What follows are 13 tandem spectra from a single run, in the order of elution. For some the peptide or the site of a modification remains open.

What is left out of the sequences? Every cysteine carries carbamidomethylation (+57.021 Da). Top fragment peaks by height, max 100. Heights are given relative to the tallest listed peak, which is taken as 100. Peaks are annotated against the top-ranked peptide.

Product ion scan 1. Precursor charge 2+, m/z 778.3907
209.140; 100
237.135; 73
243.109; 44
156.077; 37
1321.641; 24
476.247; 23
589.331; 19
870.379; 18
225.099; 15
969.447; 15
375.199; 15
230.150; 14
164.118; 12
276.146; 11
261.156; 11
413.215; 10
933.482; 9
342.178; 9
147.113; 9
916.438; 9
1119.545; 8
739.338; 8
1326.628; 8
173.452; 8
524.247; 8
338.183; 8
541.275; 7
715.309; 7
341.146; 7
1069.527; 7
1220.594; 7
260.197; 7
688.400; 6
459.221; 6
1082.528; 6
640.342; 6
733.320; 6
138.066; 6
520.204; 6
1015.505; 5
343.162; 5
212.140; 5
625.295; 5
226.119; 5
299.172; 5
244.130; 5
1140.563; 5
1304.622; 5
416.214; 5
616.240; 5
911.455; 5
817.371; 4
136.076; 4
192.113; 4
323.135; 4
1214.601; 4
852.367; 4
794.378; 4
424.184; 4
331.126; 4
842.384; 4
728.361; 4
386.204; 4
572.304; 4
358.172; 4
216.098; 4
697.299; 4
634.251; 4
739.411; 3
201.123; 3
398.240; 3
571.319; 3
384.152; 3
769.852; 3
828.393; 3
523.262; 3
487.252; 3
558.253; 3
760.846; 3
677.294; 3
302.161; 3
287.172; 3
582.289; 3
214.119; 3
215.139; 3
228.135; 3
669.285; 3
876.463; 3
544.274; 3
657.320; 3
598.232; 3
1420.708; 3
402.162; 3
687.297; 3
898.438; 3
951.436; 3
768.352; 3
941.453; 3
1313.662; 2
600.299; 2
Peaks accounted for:
138.07	y1-H2O+
156.08	y1+
212.14	b2-H2O+
216.10	internal GTG
225.10	y2-H2O+
230.15	b2+
243.11	y2+
287.17	b3+
299.17	internal VQA
331.13	internal GTGD
342.18	y3+
343.16	b8-NH3++
386.20	internal KGEA
398.24	internal VVQA
413.22	y4+
416.21	b4+
487.25	b5+
523.26	y5-H2O+
524.25	y5-NH3+
541.28	y5+
544.27	b6+
640.34	y6+
739.41	y7+
817.37	b9+
911.46	y9+
916.44	b10+
1015.51	b11+
1069.53	y11+
1140.56	y12+
1214.60	b13+
1313.66	b14+
1326.63	y14+
Top hit: TKGEAGTGDVVQAVSH - 99%
Molecular formula: C64H106N20O25 | Calculated monoisotopic mass: 1554.7638 Da | Share of listed intensity explained: 31% | Organism: Fusobacterium nucleatum | Stretches of unproven order: T1-K2, G8-D9

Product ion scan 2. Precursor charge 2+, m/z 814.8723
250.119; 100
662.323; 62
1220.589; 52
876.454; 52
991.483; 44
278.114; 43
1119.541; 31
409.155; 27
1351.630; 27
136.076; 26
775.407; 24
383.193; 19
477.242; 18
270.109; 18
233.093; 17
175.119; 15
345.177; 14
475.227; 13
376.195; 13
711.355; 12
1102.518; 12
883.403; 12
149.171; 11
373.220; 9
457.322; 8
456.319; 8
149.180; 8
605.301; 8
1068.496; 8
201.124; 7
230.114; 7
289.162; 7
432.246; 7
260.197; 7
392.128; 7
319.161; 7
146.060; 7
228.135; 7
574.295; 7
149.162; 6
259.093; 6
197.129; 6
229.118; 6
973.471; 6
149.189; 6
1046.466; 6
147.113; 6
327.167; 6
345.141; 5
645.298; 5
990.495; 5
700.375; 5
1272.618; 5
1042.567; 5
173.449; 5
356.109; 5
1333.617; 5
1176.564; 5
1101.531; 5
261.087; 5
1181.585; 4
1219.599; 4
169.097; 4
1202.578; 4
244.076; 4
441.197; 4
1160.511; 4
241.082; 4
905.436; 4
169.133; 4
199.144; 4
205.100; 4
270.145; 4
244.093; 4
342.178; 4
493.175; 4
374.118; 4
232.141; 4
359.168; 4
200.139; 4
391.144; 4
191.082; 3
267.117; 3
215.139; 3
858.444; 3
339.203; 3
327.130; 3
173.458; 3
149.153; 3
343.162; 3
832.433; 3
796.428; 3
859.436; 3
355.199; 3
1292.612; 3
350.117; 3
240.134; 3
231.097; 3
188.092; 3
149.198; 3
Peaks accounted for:
136.08	imm. Y
175.12	y1+
197.13	internal TL-H2O
215.14	internal TL
230.11	internal TQ
232.14	y2+
244.09	internal QN(+0.98)
250.12	a2+
261.09	b2-NH3+
278.11	b2+
289.16	y3+
327.13	internal TQN(+0.98)-H2O
345.14	internal TQN(+0.98)
359.17	y4-NH3+
376.20	y4+
391.14	b3-H2O+
392.13	b3-NH3+
409.16	b3+
477.24	y5+
493.18	b4-NH3+
605.30	y6+
645.30	y7-NH3+
662.32	y7+
775.41	y8+
858.44	y9-H2O+
859.44	y9-NH3+
876.45	y9+
973.47	y10-H2O+
991.48	y10+
1101.53	y11-H2O+
1102.52	y11-NH3+
1119.54	y11+
1202.58	y12-H2O+
1220.59	y12+
1333.62	y13-H2O+
1351.63	y13+
Top hit: NYMTQN(+0.98)TLGQTSGGR - 99%
Molecular formula: C65H105N21O26S | Calculated monoisotopic mass: 1627.7260 Da | Share of listed intensity explained: 62% | Organism: Fusobacterium nucleatum | Stretches of unproven order: N1-Y2

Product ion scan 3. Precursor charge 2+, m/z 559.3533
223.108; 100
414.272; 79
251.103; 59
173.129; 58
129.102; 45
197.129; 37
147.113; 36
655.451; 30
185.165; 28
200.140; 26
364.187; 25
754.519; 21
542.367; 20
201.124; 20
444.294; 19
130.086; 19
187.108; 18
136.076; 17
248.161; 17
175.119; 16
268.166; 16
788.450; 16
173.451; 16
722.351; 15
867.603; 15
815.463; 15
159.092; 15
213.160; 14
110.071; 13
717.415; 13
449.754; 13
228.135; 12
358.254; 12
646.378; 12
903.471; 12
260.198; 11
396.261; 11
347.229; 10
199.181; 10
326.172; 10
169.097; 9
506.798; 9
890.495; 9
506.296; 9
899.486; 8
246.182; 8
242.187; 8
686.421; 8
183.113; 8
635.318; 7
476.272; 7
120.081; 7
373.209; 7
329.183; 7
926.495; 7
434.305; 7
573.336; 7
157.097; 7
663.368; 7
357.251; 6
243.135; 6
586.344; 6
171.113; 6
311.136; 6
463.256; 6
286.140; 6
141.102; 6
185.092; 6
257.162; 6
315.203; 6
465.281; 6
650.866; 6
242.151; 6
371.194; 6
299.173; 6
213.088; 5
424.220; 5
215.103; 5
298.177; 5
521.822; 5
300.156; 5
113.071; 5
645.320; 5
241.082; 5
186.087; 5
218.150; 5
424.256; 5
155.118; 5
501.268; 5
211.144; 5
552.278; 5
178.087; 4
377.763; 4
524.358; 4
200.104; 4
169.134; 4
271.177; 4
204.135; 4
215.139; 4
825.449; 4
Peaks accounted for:
129.10	y1-H2O+
130.09	y1-NH3+
136.08	imm. Y
147.11	y1+
223.11	a2+
246.18	y2+
251.10	b2+
268.17	internal PAV
364.19	b3+
377.76	y7++
396.26	y4-H2O+
414.27	y4+
434.31	y8++
463.26	b4+
542.37	y5+
655.45	y6+
686.42	b6-H2O+
754.52	y7+
867.60	y8+
Top hit: SYLVIKPAVK - 99%
Molecular formula: C54H92N12O13 | Calculated monoisotopic mass: 1116.6907 Da | Share of listed intensity explained: 40% | Organism: Fusobacterium nucleatum | Stretches of unproven order: S1-Y2, P7-A8

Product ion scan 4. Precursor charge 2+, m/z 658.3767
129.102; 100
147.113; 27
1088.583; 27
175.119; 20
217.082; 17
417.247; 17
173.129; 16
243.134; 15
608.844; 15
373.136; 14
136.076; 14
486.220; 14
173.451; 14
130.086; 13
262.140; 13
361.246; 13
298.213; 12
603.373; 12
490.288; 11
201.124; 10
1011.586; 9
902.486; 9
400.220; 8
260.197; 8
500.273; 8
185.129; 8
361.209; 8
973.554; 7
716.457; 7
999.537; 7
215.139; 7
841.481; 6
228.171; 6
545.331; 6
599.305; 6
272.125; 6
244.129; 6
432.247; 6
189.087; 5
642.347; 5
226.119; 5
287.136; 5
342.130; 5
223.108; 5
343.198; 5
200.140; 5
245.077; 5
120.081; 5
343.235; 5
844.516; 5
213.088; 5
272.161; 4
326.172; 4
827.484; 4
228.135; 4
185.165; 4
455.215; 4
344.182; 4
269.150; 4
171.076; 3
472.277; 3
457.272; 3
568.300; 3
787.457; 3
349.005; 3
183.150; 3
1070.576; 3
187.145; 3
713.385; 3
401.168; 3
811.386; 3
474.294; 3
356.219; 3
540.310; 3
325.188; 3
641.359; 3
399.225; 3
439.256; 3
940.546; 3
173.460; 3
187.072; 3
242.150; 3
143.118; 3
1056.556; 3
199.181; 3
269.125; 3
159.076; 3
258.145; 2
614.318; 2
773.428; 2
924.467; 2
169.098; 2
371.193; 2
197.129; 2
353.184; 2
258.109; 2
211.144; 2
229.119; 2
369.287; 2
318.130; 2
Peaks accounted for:
129.10	y1-H2O+
130.09	y1-NH3+
147.11	y1+
211.14	b2-NH3+
228.17	b2+
260.20	y2+
325.19	b3-H2O+
326.17	b3-NH3+
343.20	b3+
343.24	y3-H2O+
344.18	internal IET
353.18	internal EQI-H2O
356.22	internal IIE
361.25	y3+
371.19	internal EQI
373.14	internal N(+0.98)EQ
455.22	b4-NH3+
472.28	y4-H2O+
486.22	internal N(+0.98)EQI
490.29	y4+
603.37	y5+
608.84	y10++
713.39	b6+
716.46	y6+
827.48	y7-NH3+
844.52	y7+
973.55	y8+
1056.56	b9+
1070.58	y9-H2O+
1088.58	y9+
Top hit: VKN(+0.98)EQIIETIK - 99%
Molecular formula: C58H102N14O20 | Calculated monoisotopic mass: 1314.7395 Da | Share of listed intensity explained: 45% | Organism: Fusobacterium nucleatum | Stretches of unproven order: none

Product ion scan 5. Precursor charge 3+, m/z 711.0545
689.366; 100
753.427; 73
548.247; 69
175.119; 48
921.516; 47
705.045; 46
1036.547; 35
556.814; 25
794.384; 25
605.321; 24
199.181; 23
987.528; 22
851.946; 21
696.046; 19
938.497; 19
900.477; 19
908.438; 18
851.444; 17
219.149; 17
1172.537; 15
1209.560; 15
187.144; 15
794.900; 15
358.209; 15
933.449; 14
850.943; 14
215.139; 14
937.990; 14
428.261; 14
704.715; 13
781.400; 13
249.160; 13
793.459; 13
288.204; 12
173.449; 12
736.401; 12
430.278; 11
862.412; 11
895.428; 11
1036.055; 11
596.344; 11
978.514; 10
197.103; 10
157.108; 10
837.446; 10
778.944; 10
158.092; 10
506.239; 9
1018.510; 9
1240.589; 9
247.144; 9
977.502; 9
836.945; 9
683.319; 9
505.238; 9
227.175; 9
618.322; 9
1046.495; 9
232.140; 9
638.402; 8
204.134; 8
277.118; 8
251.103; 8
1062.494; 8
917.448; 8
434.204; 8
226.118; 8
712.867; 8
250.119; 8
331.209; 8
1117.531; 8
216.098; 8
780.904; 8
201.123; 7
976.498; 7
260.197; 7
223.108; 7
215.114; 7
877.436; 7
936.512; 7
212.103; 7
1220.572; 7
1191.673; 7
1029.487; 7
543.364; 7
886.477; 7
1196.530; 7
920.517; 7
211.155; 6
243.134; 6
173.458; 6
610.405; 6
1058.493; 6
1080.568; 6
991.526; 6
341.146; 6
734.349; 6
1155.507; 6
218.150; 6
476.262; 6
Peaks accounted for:
157.11	y1-H2O+
158.09	y1-NH3+
175.12	y1+
215.11	y2-NH3+
216.10	internal GAS
223.11	internal SY-CO
232.14	y2+
251.10	internal SY
331.21	y3+
428.26	b4+
430.28	y4+
543.36	y5+
605.32	b11++
610.41	a6+
638.40	b6+
689.37	y13++
704.72	prec-H2O+++
705.05	prec-NH3+++
712.87	b14++
736.40	b7-NH3+
753.43	b7+
793.46	y7+
794.90	y15-NH3++
850.94	b16++
851.44	b16++ iso1
851.95	y16++
900.48	b17++
921.52	y9+
937.99	y18++
938.50	b9+
978.51	b19++
987.53	y19++
1036.55	y10+
Top hit: RVATPIDANRDGASYIVVGR picked at isotope +1 - 99%
Molecular formula: C91H152N30O29 | Calculated monoisotopic mass: 2129.1341 Da | Share of listed intensity explained: 48% | Organism: Fusobacterium nucleatum | Stretches of unproven order: A3-T4, P5-I6, A8-N9, G12-A13

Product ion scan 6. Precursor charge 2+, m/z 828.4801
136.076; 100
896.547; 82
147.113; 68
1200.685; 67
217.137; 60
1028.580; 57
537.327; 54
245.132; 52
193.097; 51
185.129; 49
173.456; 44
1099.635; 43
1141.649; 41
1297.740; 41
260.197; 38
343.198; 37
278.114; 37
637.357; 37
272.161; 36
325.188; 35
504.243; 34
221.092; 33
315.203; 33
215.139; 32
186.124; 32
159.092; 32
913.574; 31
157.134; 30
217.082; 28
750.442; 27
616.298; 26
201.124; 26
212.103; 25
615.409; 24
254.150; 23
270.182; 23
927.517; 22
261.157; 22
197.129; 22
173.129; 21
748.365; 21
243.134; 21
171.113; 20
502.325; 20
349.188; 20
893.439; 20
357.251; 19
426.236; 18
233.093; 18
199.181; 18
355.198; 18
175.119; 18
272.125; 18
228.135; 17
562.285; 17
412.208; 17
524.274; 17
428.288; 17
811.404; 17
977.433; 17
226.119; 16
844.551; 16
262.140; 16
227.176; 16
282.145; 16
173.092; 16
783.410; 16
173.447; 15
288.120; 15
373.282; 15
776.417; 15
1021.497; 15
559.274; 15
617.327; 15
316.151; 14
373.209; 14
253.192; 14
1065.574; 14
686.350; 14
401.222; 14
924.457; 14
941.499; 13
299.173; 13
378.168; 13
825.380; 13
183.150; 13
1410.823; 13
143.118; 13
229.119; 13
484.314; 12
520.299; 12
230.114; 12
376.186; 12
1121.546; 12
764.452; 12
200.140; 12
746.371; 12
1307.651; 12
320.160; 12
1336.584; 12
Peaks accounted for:
136.08	imm. Y
147.11	y1+
217.14	a2+
245.13	b2+
270.18	internal IGV
325.19	internal NIP
520.30	y4-NH3+
537.33	y4+
764.45	y6+
927.52	y7+
1141.65	y9+
1297.74	y11+
1410.82	y12+
Top hit: MLIGVLTYNIPHRK picked at isotope +1 - 99%
Molecular formula: C76H127N21O18S | Calculated monoisotopic mass: 1653.9389 Da | Share of listed intensity explained: 21% | Organism: Fusobacterium nucleatum | Stretches of unproven order: M1-L2, G4-V5, L6-T7, N9-I10, P11-R13

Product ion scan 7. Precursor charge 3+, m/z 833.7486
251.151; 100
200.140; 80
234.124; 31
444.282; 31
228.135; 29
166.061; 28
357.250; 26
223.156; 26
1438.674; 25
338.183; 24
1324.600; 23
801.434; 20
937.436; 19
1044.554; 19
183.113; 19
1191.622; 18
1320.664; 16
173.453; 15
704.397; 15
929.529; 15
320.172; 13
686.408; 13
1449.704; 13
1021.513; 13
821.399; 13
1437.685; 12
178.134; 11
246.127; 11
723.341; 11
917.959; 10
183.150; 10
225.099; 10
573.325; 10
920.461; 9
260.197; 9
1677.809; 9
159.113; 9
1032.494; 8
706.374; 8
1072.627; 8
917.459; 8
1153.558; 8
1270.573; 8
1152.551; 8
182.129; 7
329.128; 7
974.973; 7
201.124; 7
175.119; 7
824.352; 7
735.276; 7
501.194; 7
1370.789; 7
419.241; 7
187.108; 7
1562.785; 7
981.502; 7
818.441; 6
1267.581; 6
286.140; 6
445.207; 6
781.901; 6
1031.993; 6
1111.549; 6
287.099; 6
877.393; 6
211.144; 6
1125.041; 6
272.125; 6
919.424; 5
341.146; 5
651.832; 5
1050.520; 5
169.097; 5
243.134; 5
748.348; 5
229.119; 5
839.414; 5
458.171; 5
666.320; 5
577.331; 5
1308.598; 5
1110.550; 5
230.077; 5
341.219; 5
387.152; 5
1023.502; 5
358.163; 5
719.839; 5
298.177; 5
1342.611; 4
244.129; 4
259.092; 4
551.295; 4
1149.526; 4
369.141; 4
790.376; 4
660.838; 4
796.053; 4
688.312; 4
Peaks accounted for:
159.11	internal SV-CO
169.10	internal SV-H2O
183.15	internal PI-CO
187.11	internal SV
201.12	internal DL-CO
211.14	internal PI
223.16	a2+
225.10	internal HS
229.12	internal DL
230.08	internal NN(+0.98)
243.13	internal LE
244.13	internal DK
251.15	b2+
259.09	internal EE
260.20	y2+
272.13	internal N(+0.98)GV
287.10	internal NN(+0.98)G
298.18	internal SPI
320.17	b3-H2O+
338.18	b3+
357.25	y3+
358.16	internal DLE
387.15	internal N(+0.98)GVD
419.24	b4-H2O+
444.28	y4+
551.30	b5+
573.33	y5+
651.83	y11-H2O++
660.84	y11++
666.32	b6+
686.41	y6+
723.34	b7+
781.90	y13++
796.05	y21+++
801.43	y7+
839.41	y14++
917.46	y16++
917.96	y16++ iso1
919.42	b9-H2O+
929.53	y8+
937.44	b9+
974.97	y17++
1031.99	y18++
1032.49	y18++ iso1
1044.55	y9+
1050.52	b10+
1125.04	y20++
1191.62	y10+
1308.60	b12+
1320.66	y11+
1449.70	y12+
1562.79	y13+
1677.81	y14+
Top hit: LHSVNN(+0.98)GVDLEEFDKDIESPIK - 99%
Molecular formula: C109H171N27O40 | Calculated monoisotopic mass: 2498.2177 Da | Share of listed intensity explained: 53% | Organism: Fusobacterium nucleatum | Stretches of unproven order: I21-K22

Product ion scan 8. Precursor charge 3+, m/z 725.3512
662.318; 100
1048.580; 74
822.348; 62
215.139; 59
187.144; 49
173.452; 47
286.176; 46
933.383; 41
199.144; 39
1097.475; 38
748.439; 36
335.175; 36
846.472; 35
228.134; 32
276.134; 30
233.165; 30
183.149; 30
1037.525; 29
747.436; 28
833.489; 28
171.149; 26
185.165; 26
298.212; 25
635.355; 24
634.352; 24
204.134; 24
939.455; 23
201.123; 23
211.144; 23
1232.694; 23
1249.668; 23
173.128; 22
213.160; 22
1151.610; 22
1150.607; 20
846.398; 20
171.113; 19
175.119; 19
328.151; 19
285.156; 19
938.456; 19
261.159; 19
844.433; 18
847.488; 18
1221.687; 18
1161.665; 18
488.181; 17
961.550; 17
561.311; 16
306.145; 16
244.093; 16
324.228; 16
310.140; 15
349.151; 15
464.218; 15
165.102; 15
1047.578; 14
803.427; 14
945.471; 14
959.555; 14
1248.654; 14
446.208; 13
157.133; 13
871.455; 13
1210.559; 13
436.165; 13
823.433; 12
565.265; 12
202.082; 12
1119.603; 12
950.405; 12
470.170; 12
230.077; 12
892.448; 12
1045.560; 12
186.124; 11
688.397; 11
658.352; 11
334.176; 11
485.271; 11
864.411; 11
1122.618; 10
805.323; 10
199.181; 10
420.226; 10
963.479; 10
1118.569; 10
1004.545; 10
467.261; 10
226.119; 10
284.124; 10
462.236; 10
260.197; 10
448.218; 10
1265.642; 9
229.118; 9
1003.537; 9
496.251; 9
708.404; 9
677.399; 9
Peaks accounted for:
186.12	y2-H2O+
204.13	y2+
228.13	b2+
285.16	b3+
310.14	internal PTE-H2O
328.15	internal PTE
334.18	internal GYL
335.18	y3+
349.15	internal QGY
420.23	a4+
436.17	internal FQC
446.21	y4-H2O+
448.22	b4+
462.24	internal QGYL
464.22	y4+
488.18	internal CPTE
565.27	y5+
662.32	y6+
805.32	y7-NH3+
822.35	y7+
846.40	b8-H2O+
864.41	b8+
933.38	y8-NH3+
945.47	b9-H2O+
950.41	y8+
963.48	b9+
1097.48	y9+
1210.56	y10+
Top hit: VQGYLTDSVIFQCPTEMGK picked at isotope +1 - 99%
Molecular formula: C95H149N23O31S2 | Calculated monoisotopic mass: 2172.0231 Da | Share of listed intensity explained: 29% | Organism: Fusobacterium nucleatum | Stretches of unproven order: V1-Q2, L5-S8, G18-K19

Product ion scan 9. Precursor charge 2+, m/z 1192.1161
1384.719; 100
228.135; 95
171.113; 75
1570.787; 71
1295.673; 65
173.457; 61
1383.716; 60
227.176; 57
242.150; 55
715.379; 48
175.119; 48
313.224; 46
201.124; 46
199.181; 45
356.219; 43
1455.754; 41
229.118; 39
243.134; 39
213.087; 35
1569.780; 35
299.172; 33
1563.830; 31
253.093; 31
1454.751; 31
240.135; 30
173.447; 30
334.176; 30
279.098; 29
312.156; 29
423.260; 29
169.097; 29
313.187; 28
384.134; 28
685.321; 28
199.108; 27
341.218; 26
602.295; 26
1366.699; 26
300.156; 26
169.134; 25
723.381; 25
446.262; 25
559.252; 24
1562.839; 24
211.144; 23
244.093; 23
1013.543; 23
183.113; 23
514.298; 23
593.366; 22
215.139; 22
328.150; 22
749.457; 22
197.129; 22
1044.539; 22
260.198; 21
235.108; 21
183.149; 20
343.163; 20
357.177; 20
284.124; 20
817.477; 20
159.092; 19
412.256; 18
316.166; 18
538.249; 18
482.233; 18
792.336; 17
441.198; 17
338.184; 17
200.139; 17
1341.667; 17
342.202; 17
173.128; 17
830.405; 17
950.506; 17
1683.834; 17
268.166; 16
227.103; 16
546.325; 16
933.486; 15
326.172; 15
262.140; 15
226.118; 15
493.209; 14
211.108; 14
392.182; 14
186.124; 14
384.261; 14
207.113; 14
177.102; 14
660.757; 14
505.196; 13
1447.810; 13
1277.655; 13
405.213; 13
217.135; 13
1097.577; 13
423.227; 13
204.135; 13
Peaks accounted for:
175.12	y1+
199.18	a2+
227.18	b2+
338.18	y2+
356.22	b3+
602.30	y4+
715.38	y5+
830.41	y6+
1044.54	y8+
1366.70	y11-NH3+
1383.72	y11+
1384.72	y11+ iso1
1454.75	y12+
1455.75	y12+ iso1
1569.78	y13+
1570.79	y13+ iso1
Top hit: LLEVEN(+0.98)IDAPLETIDITYYR picked at isotope +2 - 70%; else LLEVENIDAPLETIDITYYR picked at isotope +3 - 20%
The 1 Da shift has two readings: isotope or deamidation.
Organism: Fusobacterium nucleatum

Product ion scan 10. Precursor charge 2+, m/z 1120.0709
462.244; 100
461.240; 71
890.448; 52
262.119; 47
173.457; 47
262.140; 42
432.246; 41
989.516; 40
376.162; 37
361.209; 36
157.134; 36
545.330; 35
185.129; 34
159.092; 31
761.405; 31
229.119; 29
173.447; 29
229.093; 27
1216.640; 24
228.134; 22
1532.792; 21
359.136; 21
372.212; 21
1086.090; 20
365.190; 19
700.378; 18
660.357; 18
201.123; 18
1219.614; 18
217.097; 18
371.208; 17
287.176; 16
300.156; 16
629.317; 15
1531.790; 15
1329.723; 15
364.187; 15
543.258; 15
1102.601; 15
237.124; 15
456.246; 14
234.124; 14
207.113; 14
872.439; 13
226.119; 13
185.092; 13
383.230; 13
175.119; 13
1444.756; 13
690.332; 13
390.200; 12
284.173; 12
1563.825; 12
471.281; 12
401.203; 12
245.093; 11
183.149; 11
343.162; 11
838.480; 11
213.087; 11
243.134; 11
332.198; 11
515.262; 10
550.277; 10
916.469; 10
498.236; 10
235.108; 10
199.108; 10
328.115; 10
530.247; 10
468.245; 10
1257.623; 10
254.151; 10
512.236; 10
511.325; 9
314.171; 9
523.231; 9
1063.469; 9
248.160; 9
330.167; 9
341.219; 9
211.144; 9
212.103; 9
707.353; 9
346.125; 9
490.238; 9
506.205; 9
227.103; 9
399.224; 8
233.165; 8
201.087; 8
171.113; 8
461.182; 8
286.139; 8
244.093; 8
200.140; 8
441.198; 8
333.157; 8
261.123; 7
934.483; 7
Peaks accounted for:
157.13	a2+
185.13	b2+
262.14	y2+
286.14	internal AVD
300.16	internal DLA
328.12	internal ETD-H2O
330.17	internal VET
332.20	b3+
341.22	internal LNL
343.16	internal DLN
346.13	internal ETD
361.21	y3+
376.16	internal FNN
399.22	internal DLAV
401.20	internal TDLA
432.25	y4+
456.25	internal DLNL
523.23	internal FNNF
543.26	b5-NH3+
545.33	y5+
660.36	y6+
690.33	b6-NH3+
707.35	b6+
761.41	y7+
872.44	y8-H2O+
890.45	y8+
989.52	y9+
1102.60	y10+
1216.64	y11+
1329.72	y12+
1444.76	y13+
1531.79	y14+
1532.79	y14+ iso1
Top hit: AIFNNFSDLNLVETDLAVDK picked at isotope +1 - 99%
Molecular formula: C100H156N24O34 | Calculated monoisotopic mass: 2237.1216 Da | Share of listed intensity explained: 39% | Organism: Fusobacterium nucleatum | Stretches of unproven order: A1-I2, N4-F6, D19-K20

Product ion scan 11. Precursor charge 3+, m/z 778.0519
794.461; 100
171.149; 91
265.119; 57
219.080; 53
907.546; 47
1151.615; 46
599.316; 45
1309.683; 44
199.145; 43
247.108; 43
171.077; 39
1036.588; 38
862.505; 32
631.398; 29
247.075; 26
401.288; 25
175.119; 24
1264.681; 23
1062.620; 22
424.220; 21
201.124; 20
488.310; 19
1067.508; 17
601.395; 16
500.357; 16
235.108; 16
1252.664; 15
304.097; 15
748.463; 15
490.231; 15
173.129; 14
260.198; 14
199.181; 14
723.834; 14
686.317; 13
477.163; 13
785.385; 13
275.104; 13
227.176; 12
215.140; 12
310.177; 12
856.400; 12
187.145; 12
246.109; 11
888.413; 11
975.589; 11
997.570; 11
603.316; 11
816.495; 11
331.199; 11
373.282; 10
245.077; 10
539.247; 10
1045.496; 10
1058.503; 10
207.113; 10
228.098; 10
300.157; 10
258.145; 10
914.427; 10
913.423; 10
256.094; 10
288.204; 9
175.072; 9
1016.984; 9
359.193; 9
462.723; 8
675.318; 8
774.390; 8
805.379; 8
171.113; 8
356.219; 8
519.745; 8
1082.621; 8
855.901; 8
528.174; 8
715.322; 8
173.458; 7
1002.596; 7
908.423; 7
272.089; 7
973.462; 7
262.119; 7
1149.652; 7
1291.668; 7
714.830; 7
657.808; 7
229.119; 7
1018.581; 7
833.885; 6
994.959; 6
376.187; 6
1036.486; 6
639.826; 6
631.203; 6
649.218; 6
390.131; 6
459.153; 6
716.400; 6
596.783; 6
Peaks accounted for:
171.15	a2+
199.15	b2+
310.18	y2+
424.22	y3+
539.25	y4+
599.32	y10++
686.32	y5+
785.39	y6+
888.41	y15++
914.43	y7+
973.46	y17++
1016.98	y18++
1058.50	y19-H2O++
1067.51	y19++
Top hit: VVTSGIITDNPGLLEVFDNYK with a calcium ion in place of two protons (+37.947 Da); the site is not settled - 90%
Organism: Fusobacterium nucleatum

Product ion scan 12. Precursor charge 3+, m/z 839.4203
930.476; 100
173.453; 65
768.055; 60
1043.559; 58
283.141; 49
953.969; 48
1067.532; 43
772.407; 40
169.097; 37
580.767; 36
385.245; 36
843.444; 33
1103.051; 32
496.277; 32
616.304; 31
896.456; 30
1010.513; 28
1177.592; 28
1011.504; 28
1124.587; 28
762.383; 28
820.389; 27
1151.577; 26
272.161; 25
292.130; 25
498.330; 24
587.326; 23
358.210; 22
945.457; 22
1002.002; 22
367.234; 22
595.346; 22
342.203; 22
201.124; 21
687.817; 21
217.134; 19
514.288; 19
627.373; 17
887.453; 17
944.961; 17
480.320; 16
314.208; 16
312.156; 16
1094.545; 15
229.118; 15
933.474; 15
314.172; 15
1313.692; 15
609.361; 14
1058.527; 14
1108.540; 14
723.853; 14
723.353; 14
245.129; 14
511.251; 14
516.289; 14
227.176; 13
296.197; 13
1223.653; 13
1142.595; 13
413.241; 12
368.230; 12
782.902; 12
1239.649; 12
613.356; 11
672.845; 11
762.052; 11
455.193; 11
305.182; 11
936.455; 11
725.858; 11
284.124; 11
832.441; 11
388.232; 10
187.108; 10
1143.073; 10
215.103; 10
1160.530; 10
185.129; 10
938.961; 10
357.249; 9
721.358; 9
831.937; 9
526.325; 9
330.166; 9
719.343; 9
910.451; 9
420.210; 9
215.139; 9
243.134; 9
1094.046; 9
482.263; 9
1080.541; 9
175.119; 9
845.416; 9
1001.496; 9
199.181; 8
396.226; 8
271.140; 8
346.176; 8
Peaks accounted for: -
Top hit: no peptide assigned

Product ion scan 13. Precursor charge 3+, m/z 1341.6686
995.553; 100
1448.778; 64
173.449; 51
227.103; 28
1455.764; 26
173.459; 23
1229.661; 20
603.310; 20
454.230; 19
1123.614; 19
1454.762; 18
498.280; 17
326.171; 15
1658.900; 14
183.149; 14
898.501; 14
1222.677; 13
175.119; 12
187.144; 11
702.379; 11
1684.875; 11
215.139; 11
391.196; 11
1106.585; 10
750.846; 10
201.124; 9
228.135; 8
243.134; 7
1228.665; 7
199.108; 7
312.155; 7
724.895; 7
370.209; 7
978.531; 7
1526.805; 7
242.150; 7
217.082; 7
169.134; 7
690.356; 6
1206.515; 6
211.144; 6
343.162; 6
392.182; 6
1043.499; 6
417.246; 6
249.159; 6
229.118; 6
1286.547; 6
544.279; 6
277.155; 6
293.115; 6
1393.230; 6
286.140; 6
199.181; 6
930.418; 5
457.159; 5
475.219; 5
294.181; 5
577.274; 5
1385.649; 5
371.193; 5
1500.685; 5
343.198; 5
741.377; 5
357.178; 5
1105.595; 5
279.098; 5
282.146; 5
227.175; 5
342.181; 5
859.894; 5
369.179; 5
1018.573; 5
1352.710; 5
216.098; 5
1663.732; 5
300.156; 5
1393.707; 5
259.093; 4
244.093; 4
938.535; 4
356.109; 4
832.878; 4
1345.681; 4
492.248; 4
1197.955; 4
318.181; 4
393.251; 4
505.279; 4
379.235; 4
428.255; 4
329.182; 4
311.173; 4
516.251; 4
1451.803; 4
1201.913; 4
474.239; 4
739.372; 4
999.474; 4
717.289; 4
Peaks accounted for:
175.12	y1+
187.14	a2+
215.14	b2+
282.15	internal GEI-H2O
286.14	internal VGE
294.18	internal PPV
300.16	internal GEI
326.17	internal PEV
357.18	internal EVQ
369.18	b4-NH3+
392.18	internal IDY
393.25	internal PPVV
417.25	y3+
454.23	internal PEVQ
498.28	y9++
603.31	y5+
702.38	y6+
724.90	y13++
750.85	b13++
898.50	y8+
978.53	y9-NH3+
995.55	y9+
1105.60	y10-H2O+
1106.59	y10-NH3+
1123.61	y10+
1222.68	y11+
1385.65	b12+
1448.78	y13+
1500.69	b13+
1658.90	y15+
1663.73	b14+
Top hit: TLGNCFVHIDDIDYIIEEDTPIPEVQPPVVGEIER picked at isotope +1 - 85%
Molecular formula: C179H277N43O60S | Calculated monoisotopic mass: 4020.9667 Da | Share of listed intensity explained: 46% | Organism: Fusobacterium nucleatum | Stretches of unproven order: T1-L2, G3-I12, I15-T20, P21-I22, P23-E24, P28-V29, G31-E32, I33-E34

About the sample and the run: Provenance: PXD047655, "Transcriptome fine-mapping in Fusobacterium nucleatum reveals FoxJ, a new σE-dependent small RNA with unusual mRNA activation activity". Sampled organism(s): Fusobacterium nucleatum subsp. nucleatum ATCC 23726. Experimental condition: strain: ATCC 23726; material: cells; genome: NZ_CP028109.1. Peptides were produced with trypsin as the protease. MS2 spectra: HCD, acquired on Orbitrap Fusion.